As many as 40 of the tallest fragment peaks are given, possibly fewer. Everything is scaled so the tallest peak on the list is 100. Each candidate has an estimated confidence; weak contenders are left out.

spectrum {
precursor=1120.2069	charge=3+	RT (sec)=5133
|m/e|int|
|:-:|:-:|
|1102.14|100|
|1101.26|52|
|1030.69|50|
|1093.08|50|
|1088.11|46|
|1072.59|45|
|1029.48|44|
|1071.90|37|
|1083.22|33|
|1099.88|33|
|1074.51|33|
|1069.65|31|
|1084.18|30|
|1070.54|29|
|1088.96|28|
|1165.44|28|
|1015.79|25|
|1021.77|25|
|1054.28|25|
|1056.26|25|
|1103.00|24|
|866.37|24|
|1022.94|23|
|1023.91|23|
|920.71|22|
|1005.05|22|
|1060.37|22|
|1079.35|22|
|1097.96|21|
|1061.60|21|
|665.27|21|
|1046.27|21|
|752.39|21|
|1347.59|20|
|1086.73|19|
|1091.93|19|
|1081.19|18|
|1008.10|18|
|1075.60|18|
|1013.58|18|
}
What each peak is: 1029.48 [y8], 866.37 [y7], 1079.35 [y18++], 665.27 [y5], 752.39 [y6], 1347.59 [b24++]
Peptide: VYGIDKPLEEGN(+0.98)PDDILTM(+15.99)VIYNSPEEYK (0.50); or VYGIDKPLEEGNPDDILTM(+15.99)VIYNSPEEYK with an M+1 precursor (0.25)
Either deamidation, or the instrument picked a heavier isotope.

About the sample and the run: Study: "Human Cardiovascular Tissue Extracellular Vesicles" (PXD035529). Experimental condition: organism: Homo sapiens; material: aortic valve tissue extracellular vesicles. Peptides were produced with trypsin as the protease. Mass spectrometer: Orbitrap Fusion Lumos. Fragmentation method: CID. MS2 resolution: low (0.5 m/z tolerance).